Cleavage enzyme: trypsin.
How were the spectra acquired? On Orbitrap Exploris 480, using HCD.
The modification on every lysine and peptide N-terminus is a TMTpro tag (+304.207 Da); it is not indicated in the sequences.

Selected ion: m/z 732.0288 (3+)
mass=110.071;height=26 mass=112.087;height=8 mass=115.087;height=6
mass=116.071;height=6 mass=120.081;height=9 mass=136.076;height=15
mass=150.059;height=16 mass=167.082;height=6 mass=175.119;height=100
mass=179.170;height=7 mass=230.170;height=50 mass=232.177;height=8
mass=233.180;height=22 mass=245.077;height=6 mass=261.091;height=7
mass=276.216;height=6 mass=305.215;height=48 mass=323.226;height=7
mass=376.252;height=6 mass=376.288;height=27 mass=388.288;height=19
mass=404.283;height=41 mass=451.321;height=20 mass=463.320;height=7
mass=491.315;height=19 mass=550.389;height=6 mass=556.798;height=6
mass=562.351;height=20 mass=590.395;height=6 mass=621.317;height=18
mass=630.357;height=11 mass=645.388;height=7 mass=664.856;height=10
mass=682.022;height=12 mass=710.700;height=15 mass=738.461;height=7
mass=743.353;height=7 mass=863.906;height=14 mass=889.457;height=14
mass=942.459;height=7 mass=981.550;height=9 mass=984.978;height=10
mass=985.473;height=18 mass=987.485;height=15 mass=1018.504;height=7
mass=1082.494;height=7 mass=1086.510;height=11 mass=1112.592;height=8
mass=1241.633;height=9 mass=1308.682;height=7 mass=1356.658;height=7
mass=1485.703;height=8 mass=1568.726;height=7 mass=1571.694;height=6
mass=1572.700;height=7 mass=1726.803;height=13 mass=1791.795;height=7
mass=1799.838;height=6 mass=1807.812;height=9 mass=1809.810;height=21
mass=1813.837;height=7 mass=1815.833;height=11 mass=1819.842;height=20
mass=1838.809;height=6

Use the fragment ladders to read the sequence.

Precursor m/z = 732.0288, charge = 3+, neutral mass = 2193.065 Da.

In the y series, reading runs from the C-terminus and begins at water plus a proton (19.018):
y1 175.119: +156.101 = R
y3 738.461: +563.342 = possibly K(+304.21) + M (order not shown)
y5 981.550: +243.089 = possibly D + Q, or E + N, or G + W (order not shown)
y6 1112.592: +131.042 = M
y7 1241.633: +129.041 = E
y8 1356.658: +115.025 = D
y9 1485.703: +129.045 = E
Beyond the last y ion, up to the whole peptide (MH+): 708.37 = a stretch that the mass alone does not identify

Series: b; read from: N-terminus; start: a proton (1.007):
b1 404.283: +403.276 = V with the terminal +304.21
b2 491.315: +87.032 = S
b3 562.351: +71.036 = A
b 1082.494: +520.143 = a stretch that the mass alone does not identify

Joining the ladders at b 562.351 and y 1485.703: 147.03 = M(+15.99)

From these steps alone: VSAM[+15.9949]EDEM(243.089 Da)(563.342 Da)R.

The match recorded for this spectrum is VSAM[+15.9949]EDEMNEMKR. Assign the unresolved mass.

Gap 243.089 -> NE (243.086)
Gap 563.342 -> MK[+304.2071] (563.343)
The whole peptide comes to 2193.073 Da, against 2193.065 measured.

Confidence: very strong, 99%
Peak annotations: 112.087 = immonium R-NH3; 175.119 = y(1); 305.215 = tag ion; 376.288 = a(1); 404.283 = b(1); 463.320 = a(2); 491.315 = b(2); 556.798 = y(6)²⁺; 562.351 = b(3); 590.395 = y(2)-NH3; 621.317 = y(7)²⁺; 645.388 = b(4)-CH4SO; 710.700 = precursor-CH4SO³⁺; 738.461 = y(3); 743.353 = y(9)²⁺; 889.457 = b(6)-CH4SO; 981.550 = y(5); 1018.504 = b(7)-CH4SO; 1082.494 = b(7); 1112.592 = y(6); 1241.633 = y(7); 1356.658 = y(8); 1485.703 = y(9); 1726.803 = y(12)-CH4SO